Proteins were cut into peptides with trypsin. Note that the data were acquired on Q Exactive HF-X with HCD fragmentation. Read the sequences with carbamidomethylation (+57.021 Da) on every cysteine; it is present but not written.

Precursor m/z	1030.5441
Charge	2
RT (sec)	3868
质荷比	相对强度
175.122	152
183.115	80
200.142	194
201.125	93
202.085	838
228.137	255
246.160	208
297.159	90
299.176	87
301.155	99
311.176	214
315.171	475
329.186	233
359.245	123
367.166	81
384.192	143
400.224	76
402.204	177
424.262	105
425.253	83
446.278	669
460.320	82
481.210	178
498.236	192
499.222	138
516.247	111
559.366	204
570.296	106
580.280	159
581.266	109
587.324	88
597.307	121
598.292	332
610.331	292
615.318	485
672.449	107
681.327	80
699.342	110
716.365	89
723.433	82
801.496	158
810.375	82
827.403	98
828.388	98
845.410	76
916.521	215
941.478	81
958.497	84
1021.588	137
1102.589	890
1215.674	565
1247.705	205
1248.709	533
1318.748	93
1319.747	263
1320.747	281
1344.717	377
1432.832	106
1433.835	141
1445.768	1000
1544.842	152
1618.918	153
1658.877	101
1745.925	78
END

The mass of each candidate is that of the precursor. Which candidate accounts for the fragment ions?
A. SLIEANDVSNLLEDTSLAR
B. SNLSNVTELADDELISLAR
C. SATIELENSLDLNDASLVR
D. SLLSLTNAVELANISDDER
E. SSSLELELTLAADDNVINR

(B)
The matched b and y ions number 5 for A, 23 for B, 1 for C, 3 for D and 2 for E.

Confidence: very high, 99%
Fragment assignments:
mz,ion
175.122,y1
246.160,y2
359.245,y3
446.278,y4
559.366,y5
672.449,y6
801.496,y7
916.521,y8
1102.589,y10
1215.674,y11
1344.717,y12
1445.768,y13
1544.842,y14
1658.877,y15
1745.925,y16
202.085,b2
315.171,b3
402.204,b4
516.247,b5
615.318,b6
716.365,b7
845.410,b8
958.497,b9
297.159,b3-H2O
384.192,b4-H2O
498.236,b5-H2O
499.222,b5-NH3
597.307,b6-H2O
598.292,b6-NH3
699.342,b7-NH3
827.403,b8-H2O
828.388,b8-NH3
941.478,b9-NH3
587.324,a6
183.115,int(LS-H2O)
201.125,int(LS)
301.155,int(SNV)
Probably mixed in: QVTINALAPLGEEYVSILK [z=2] - b2 228.137, b3 329.186, y4 460.320, y11 1247.705, y12 1318.748